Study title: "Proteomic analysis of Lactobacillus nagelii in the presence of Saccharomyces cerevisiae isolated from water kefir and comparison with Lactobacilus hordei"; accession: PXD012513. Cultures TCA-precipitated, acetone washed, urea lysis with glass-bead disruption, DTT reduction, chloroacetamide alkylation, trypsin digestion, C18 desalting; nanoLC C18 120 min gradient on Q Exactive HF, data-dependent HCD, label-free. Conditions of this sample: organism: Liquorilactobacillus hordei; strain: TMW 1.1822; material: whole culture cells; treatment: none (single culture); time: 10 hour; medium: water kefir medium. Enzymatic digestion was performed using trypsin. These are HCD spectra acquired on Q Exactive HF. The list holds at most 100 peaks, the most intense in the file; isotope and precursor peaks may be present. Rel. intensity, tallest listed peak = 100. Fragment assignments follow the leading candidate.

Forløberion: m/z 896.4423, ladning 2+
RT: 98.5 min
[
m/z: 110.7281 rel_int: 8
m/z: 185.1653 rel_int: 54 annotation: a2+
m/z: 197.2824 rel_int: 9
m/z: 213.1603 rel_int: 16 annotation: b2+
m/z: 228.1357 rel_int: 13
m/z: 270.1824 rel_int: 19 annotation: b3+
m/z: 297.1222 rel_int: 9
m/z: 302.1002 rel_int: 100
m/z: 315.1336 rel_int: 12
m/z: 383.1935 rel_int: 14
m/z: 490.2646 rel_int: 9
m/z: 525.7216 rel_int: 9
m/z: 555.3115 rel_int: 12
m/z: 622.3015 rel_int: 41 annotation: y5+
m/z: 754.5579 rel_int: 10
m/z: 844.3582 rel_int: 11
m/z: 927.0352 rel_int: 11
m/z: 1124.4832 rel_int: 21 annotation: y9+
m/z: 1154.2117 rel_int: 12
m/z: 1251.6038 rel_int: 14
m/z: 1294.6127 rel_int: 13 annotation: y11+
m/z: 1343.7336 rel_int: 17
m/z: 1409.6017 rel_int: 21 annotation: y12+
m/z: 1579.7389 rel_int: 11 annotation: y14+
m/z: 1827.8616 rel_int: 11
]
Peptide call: VLGIDAVVC(+57.02)QDPFC(+57.02)AK
Certainty: fairly high, 90%
Precursor mass error: +0.3 ppm; Intensity explained: 41%; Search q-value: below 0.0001; Protein's organism: Liquorilactobacillus hordei; Residues the ladder does not order: V1-L2, A6-V7, V8-D11, P12-K16